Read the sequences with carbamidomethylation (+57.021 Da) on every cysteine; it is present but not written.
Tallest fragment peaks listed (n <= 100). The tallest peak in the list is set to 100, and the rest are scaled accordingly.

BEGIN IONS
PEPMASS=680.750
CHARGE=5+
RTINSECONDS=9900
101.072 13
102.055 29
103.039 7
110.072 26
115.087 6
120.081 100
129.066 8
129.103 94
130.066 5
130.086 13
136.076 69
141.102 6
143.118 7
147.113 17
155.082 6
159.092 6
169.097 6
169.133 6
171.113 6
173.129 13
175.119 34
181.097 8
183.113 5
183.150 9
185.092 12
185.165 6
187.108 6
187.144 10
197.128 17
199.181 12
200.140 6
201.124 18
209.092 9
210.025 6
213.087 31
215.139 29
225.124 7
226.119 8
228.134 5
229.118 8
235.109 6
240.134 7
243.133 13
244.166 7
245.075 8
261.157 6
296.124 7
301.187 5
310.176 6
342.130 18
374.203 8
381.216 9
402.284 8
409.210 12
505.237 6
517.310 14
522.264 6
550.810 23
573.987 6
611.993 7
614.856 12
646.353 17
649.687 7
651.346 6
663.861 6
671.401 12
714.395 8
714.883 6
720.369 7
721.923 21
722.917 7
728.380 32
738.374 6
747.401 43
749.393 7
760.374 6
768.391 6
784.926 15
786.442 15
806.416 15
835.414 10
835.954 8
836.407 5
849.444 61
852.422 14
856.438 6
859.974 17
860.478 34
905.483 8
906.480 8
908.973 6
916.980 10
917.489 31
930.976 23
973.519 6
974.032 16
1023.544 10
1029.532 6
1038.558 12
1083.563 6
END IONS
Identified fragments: y1 = 175.119; y9^2+ = 550.810; y10^2+ = 614.856; y11^2+ = 671.401; y12^2+ = 721.923; y13^2+ = 786.442; y14^2+ = 859.974; y15^2+ = 917.489; y15^3+ = 611.993; y16^2+ = 974.032; y16^3+ = 649.687; y17^2+ = 1038.558; y26^3+ = 1029.532; y9-NH3 = 1083.563; y15-NH3^2+ = 908.973; b2-H2O = 209.092; b3-H2O = 296.124; b4-H2O = 409.210; b6-H2O = 651.346; b7-H2O = 738.374; b8-H2O = 852.422; a1 = 102.055; PDE internal = 342.130; Imm-F = 120.081; y14^2+ iso1 = 860.478
First choice: EPSLKNSNPDEIEIDFETLKPSTLRELER
Conf.: fairly confident, 90%
Runners-up: none found
Molecular formula: C147H239N39O53 | Matched intensity: 32% | Cleavages seen: 11 of 28 | Precursor neutral mass: 3398.714 Da | Order taken from the database: E1-S3, L4-I12, P21-E28

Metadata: The sample analysed here came from Homo sapiens. The proteins were cleaved with trypsin. Fragment ions were generated by HCD.